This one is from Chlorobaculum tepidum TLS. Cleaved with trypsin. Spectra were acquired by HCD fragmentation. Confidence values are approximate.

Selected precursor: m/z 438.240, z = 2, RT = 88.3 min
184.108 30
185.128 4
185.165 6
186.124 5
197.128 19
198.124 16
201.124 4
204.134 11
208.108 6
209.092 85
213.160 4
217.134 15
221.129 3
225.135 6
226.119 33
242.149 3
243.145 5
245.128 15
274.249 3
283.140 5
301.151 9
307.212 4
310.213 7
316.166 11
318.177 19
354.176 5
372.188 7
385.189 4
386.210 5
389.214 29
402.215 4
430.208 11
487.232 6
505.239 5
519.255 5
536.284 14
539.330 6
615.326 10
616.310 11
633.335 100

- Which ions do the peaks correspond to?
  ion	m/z
y2	204.134
y3	318.177
y4	389.214
y5	536.284
y6	633.335
b2	243.145
y2-H2O	186.124
y3-NH3	301.151
y4-NH3	372.188
y5-NH3	519.255
y6-NH3	616.310
b2-H2O	225.135
b2-NH3	226.119
PF-CO internal	217.134
PF internal	245.128
PFA internal	316.166
PFAN internal	430.208
PFANG internal	487.232

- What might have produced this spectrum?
  NKPFANGK
Estimated confidence: 99%